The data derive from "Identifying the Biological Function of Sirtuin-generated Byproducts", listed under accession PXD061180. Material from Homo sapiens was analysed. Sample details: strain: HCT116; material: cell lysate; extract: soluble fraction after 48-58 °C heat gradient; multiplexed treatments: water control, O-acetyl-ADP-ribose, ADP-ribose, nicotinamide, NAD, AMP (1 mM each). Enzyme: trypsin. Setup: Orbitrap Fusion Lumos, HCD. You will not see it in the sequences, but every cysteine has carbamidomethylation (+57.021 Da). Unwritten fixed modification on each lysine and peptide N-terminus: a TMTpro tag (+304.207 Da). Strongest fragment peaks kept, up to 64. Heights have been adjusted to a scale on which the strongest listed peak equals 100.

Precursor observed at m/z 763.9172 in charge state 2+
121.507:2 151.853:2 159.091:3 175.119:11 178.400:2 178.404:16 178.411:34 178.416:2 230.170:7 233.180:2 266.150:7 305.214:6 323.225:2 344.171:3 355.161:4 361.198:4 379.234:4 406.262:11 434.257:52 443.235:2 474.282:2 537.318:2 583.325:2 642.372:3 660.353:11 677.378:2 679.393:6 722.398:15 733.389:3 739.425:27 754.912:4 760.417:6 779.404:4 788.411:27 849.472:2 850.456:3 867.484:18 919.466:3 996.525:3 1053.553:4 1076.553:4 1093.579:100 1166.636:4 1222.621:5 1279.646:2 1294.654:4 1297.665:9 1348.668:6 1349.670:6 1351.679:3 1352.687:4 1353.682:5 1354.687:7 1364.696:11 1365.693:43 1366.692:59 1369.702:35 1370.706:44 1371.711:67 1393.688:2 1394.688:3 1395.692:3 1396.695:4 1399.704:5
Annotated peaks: 175.119 = y1 +R | 361.198 = y2 +W | 474.282 = y3 +L | 642.372 = y5 +PA | 739.425 = y6 +P | 867.484 = y7 +Q | 996.525 = y8 +E | 1093.579 = y9 +P | 434.257 = b1 +E | 660.353 = b3 +PE | 788.411 = b4 +Q | 1053.553 = b7 +PPA | 1166.636 = b8 +L | 344.171 = y2-NH3 | 722.398 = y6-NH3 | 850.456 = y7-NH3 | 1076.553 = y9-NH3 | 406.262 = a1 | 760.417 = a4 | 754.912 = precursor-H2O++ | 266.150 = int(PPA) | 355.161 = int(PEQ) | 379.234 = int(PPAL) | 159.091 = immonium W | 305.214 = tag ion
Suggested sequence: EPEQPPALWR (confident)
Mods: only the fixed ones
Chemical formula: C64[13C]7H108N16[15N]2O19
Theoretical neutral mass: 1525.8214 Da
Explained intensity: 44%
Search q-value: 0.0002
Source protein: Lysophosphatidylcholine acyltransferase 1 (LPCAT1, Q8NF37)
Observed mass: 1525.820 Da
Order taken from the database: P6-A7